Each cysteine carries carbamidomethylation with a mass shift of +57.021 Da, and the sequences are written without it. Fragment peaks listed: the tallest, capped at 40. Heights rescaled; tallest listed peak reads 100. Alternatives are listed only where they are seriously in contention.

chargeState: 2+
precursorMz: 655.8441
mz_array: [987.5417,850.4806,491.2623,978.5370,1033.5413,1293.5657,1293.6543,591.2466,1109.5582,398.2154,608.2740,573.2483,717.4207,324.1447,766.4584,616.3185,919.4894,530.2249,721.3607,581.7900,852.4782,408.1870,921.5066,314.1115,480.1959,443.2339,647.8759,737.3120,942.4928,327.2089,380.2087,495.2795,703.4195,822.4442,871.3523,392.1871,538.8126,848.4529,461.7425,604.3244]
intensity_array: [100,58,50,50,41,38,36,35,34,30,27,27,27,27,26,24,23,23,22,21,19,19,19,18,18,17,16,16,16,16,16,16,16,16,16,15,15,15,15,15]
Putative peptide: WHHFLVVNMK, confident, 99%
Mods: none | Chemical formula: C63H91N17O12S | Matched intensity: 38% | Cleavages seen: 7 of 9 | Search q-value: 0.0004 | Observed mass: 1309.674 Da | Order taken from the database: W1-H2, M9-K10
Peak labels:
b2	324.1447
int. HFL	398.2154
y4	491.2623
b4	608.2740
y6	703.4195
b5	721.3607
y7	850.4806
b7	919.4894
y8	987.5417
b8	1033.5413

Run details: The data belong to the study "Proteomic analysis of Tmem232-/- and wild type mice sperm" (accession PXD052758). Organism: Mus musculus. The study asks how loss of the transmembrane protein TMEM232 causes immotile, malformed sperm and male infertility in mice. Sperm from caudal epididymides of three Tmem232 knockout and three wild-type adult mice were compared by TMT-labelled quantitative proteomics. Experimental condition: material: sperm from caudal epididymis; time: 8 weeks old; multiplexed genotypes: Tmem232 knockout and wild type. Protease used: trypsin. MS used: timsTOF Pro. Charge deconvolution was applied to those fragments whose charge was readable.